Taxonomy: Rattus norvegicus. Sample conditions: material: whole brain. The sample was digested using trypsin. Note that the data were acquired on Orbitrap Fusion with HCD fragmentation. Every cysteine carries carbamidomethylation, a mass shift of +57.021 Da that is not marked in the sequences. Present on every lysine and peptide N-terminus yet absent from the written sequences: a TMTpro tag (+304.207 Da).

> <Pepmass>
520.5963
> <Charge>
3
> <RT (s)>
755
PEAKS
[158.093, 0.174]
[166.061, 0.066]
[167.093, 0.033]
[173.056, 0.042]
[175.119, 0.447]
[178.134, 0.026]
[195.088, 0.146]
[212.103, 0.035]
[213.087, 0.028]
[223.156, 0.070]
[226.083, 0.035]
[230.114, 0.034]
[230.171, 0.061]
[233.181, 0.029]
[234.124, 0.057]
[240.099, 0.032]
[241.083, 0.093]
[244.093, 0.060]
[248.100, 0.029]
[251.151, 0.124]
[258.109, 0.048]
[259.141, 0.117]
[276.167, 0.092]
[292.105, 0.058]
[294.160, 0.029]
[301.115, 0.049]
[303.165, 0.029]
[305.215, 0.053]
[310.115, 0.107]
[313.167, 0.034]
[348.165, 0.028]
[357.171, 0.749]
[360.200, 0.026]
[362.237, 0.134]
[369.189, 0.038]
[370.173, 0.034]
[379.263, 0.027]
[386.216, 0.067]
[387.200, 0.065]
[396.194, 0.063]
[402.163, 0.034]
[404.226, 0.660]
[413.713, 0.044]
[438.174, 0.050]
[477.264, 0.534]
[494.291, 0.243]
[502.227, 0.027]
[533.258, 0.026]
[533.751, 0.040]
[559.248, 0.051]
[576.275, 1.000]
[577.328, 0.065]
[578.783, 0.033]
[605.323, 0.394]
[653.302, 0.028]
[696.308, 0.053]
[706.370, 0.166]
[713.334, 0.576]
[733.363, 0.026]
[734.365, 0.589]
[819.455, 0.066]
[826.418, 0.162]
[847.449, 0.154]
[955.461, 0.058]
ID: GDQELHGDQTR, probability 99%
Chemical formula: C57[13C]7H103N19[15N]2O24
Monoisotopic mass: 1558.7660 Da
Explained intensity: 88%
Cleavages seen: 9 of 10
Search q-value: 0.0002
Taxon: Rattus norvegicus
Fragment assignments:
m/z 175.119: y1
m/z 276.167: y2
m/z 404.226: y3
m/z 576.275: y5
m/z 713.334: y6
m/z 357.171: y6++
m/z 826.418: y7
m/z 413.713: y7++
m/z 955.461: y8
m/z 362.237: b1
m/z 477.264: b2
m/z 605.323: b3
m/z 734.365: b4
m/z 847.449: b5
m/z 578.783: b8++
m/z 158.093: y1-NH3
m/z 259.141: y2-NH3
m/z 386.216: y3-H2O
m/z 387.200: y3-NH3
m/z 502.227: y4-NH3
m/z 559.248: y5-NH3
m/z 696.308: y6-NH3
m/z 348.165: y6-H2O++
m/z 533.258: y9-H2O++
m/z 533.751: y9-NH3++
m/z 577.328: a3
m/z 706.370: a4
m/z 819.455: a5
m/z 167.093: int. HG-CO
m/z 173.056: int. GD
m/z 195.088: int. HG
m/z 212.103: int. QT-H2O
m/z 223.156: int. LH-CO
m/z 230.114: int. QT
m/z 240.099: int. QE-H2O
m/z 244.093: int. DQ
m/z 251.151: int. LH
m/z 258.109: int. QE
m/z 301.115: int. GDQ
m/z 310.115: int. HGD
m/z 402.163: int. GDQT
m/z 438.174: int. HGDQ
m/z 305.215: whole tag